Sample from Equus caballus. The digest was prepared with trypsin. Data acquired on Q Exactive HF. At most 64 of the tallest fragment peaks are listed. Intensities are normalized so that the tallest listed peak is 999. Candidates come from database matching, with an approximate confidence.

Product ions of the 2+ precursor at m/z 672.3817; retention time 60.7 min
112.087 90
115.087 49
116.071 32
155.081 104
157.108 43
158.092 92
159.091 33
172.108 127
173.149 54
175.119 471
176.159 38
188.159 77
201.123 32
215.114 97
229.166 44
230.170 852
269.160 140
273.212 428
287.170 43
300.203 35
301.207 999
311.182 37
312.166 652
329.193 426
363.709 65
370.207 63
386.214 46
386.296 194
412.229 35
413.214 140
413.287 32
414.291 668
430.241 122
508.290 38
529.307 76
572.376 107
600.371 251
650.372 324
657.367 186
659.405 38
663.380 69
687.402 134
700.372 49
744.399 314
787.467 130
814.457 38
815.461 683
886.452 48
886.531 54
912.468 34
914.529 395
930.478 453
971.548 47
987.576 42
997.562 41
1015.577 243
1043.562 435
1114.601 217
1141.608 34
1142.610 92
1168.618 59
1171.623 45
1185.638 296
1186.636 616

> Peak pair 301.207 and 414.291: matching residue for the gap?
The residue matching the gap of 113.084 is leucine or isoleucine (L/I), residue mass 113.084.

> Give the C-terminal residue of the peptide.
Arginine, symbol R.

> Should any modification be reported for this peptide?
Yep: a TMT 6/10/11-plex tag on the N-terminus.

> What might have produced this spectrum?
1) (tmt)-ALWSGAVTPGR, probability 99%

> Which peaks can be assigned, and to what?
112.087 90 immonium R-NH3
115.087 49 unassigned
116.071 32 unassigned
155.081 104 int. PG
157.108 43 y1-H2O
158.092 92 y1-NH3
159.091 33 immonium W
172.108 127 unassigned
173.149 54 unassigned
175.119 471 y1
176.159 38 unassigned
188.159 77 unassigned
201.123 32 int. VT
215.114 97 y2-NH3
229.166 44 unassigned
230.170 852 intact tag
269.160 140 unassigned
273.212 428 a1
287.170 43 unassigned
300.203 35 unassigned
301.207 999 b1
311.182 37 y3-H2O
312.166 652 y3-NH3
329.193 426 y3
363.709 65 unassigned
370.207 63 unassigned
386.214 46 unassigned
386.296 194 a2
412.229 35 y4-H2O
413.214 140 y4-NH3
413.287 32 unassigned
414.291 668 b2
430.241 122 y4
508.290 38 unassigned
529.307 76 y5
572.376 107 a3
600.371 251 b3
650.372 324 unassigned
657.367 186 y7
659.405 38 a4
663.380 69 precursor-H2O^2+
687.402 134 b4
700.372 49 unassigned
744.399 314 unassigned
787.467 130 a6
814.457 38 unassigned
815.461 683 b6
886.452 48 unassigned
886.531 54 a7
912.468 34 y9-H2O
914.529 395 b7
930.478 453 y9
971.548 47 unassigned
987.576 42 a8
997.562 41 b8-H2O
1015.577 243 b8
1043.562 435 y10
1114.601 217 unassigned
1141.608 34 unassigned
1142.610 92 unassigned
1168.618 59 unassigned
1171.623 45 unassigned
1185.638 296 unassigned
1186.636 616 unassigned